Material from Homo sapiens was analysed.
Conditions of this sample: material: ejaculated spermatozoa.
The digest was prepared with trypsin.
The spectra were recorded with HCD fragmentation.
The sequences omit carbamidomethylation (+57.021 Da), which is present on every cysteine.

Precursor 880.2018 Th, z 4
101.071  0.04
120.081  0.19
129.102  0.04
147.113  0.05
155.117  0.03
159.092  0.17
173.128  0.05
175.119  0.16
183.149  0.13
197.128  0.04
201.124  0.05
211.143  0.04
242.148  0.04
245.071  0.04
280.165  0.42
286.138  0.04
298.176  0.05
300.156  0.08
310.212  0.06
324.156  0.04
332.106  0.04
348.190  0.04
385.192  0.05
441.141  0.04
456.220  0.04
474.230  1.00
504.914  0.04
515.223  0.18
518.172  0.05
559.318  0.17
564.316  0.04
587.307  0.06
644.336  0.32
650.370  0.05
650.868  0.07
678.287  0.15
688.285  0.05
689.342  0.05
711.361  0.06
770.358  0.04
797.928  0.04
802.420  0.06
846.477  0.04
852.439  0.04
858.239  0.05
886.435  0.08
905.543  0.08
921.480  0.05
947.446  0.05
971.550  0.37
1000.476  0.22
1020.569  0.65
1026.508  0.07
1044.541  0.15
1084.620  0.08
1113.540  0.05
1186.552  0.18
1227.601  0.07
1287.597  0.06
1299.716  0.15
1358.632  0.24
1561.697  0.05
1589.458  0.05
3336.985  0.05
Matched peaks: 175.119 is y1 +R; 474.230 is y4 +PSD; 587.307 is y5 +L; 644.336 is y6 +G; 886.435 is y8 +NQ; 1000.476 is y9 +N; 1186.552 is y10 +W; 1287.597 is y11 +T; 1358.632 is y12 +A; 197.128 is b2 +VP; 310.212 is b3 +I; 905.543 is b9; 1020.569 is b10 +D; 456.220 is y4-H2O; 1299.716 is b13-H2O; 173.128 is int. LS-CO; 183.149 is int. PI-CO; 201.124 is int. LS; 211.143 is int. PI; 280.165 is int. PLS-H2O; 286.138 is int. GLD; 298.176 is int. PLS; 332.106 is int. TDD; 101.071 is imm. Q; 159.092 is imm. W
Peptide candidates:
- VPIPITNGLDPLSLLTDDADVATWNNQGLPSDR | strong
PTMs: none
Explained intensity: 60%
Bond coverage: 13 of 32
Precursor neutral mass: 3516.778 Da